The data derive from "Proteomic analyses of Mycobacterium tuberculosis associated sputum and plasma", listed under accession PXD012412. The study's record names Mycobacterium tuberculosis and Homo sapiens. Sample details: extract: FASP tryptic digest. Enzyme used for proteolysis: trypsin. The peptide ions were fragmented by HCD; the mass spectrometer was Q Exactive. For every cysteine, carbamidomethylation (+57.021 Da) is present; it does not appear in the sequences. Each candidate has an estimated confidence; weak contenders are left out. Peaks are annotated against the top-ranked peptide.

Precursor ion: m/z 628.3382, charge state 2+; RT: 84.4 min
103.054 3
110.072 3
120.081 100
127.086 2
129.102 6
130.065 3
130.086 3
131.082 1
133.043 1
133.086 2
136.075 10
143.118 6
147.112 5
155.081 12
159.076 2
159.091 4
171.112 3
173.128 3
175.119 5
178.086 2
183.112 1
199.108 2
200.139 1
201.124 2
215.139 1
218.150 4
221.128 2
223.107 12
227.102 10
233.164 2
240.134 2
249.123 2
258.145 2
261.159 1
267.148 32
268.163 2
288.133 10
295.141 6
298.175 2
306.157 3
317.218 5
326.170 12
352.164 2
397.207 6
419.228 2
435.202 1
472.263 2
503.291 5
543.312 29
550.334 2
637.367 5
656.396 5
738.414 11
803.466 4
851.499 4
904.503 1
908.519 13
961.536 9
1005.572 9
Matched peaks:
y1 +K	147.112
y2 +A	218.150
y3 +V	317.218
y5 +PE	543.312
y6 +L	656.396
y7 +F	803.466
y8 +T	904.503
y9 +G	961.536
b2 +FF	295.141
b3 +G	352.164
y1-H2O	129.102
y1-NH3	130.086
y2-H2O	200.139
y2-NH3	201.124
y9-H2O++	472.263
b4-H2O	435.202
a2	267.148
int. GT-CO	131.082
int. VA-CO	143.118
int. GT	159.076
int. VA	171.112
int. PE-CO	199.108
int. TF-CO	221.128
int. PE	227.102
int. FL-CO	233.164
int. TF	249.123
int. FL	261.159
int. PEV	326.170
int. PEVA	397.207
int. GTFL	419.228
imm(F)	120.081
Interpretation: FFGTFLPEVAK (prob. 0.99)
Error: -2.4 ppm
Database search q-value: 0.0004
Protein match: Bactericidal permeability-increasing protein (BPI, P17213)
Residues: 328-338
Neutral mass: 1254.662 Da
Order not shown by the fragments: P7-E8